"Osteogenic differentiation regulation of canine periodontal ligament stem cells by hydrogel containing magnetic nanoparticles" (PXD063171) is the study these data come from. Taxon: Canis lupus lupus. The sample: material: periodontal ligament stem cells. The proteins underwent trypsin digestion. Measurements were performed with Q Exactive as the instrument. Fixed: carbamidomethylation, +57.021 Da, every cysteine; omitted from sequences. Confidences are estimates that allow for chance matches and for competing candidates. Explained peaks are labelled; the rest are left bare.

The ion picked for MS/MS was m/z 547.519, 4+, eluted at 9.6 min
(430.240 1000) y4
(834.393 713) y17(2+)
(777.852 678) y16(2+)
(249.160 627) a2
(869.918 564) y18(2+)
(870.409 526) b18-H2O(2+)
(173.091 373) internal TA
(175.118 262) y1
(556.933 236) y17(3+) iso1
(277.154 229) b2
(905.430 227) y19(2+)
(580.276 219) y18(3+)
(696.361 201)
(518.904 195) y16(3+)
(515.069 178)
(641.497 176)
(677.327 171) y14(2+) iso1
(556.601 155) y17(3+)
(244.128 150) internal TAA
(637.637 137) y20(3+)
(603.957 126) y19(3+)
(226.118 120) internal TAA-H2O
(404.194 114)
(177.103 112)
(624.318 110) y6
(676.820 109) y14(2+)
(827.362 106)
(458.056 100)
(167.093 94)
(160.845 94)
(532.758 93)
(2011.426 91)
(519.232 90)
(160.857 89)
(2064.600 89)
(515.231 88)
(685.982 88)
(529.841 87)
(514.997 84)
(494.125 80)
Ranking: {"IYTAALSDRDQGGSGAGHPASR": 0.90}
Monoisotopic mass: 2186.0465 Da
Explained intensity: 77%
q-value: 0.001
From protein: E3 ubiquitin-protein ligase MYCBP2 (MYCBP2, A0A8I3PUB9)
Residues: 80-101
Residues the ladder does not order: I1-Y2, S7-D8, R9-A16, G17-H18, P19-S21